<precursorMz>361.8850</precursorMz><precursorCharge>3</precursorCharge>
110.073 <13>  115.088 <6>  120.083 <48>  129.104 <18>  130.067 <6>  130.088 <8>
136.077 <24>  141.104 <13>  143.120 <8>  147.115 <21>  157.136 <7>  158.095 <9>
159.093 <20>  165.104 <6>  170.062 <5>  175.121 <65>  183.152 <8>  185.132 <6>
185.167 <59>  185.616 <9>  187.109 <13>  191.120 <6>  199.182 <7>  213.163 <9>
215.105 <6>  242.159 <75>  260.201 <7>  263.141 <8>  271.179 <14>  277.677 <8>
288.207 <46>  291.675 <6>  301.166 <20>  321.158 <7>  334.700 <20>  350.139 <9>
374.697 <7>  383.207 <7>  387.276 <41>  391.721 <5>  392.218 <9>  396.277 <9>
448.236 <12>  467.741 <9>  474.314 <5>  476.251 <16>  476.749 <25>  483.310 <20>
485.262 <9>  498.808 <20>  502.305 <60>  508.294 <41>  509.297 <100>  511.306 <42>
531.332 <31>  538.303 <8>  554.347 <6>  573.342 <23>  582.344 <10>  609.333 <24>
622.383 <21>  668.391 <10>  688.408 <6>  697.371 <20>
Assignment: SGRPLADVLR - 0.99
Mods: none
Chemical formula: C46H82N16O14
Monoisotopic mass: 1082.6196 Da
Bond coverage: 7 of 9
Neutral mass: 1082.633 Da
Stretches of unproven order: G2-R3, P4-L5
Peak identities:
158.095  y1-NH3
175.121  y1
271.179  y2-NH3
288.207  y2
291.675  b6^2
301.166  b3
387.276  y3
483.310  a5
498.808  y9^2
502.305  y4
511.306  b5
554.347  a6
573.342  y5
582.344  b6
697.371  b7

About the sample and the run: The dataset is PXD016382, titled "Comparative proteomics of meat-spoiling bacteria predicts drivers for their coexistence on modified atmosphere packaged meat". Sample conditions: material: bacterial cells; medium: meat simulation medium; time: exponential growth phase. enzyme=trypsin. Spectra were acquired by HCD fragmentation; the instrument was Q Exactive HF-X.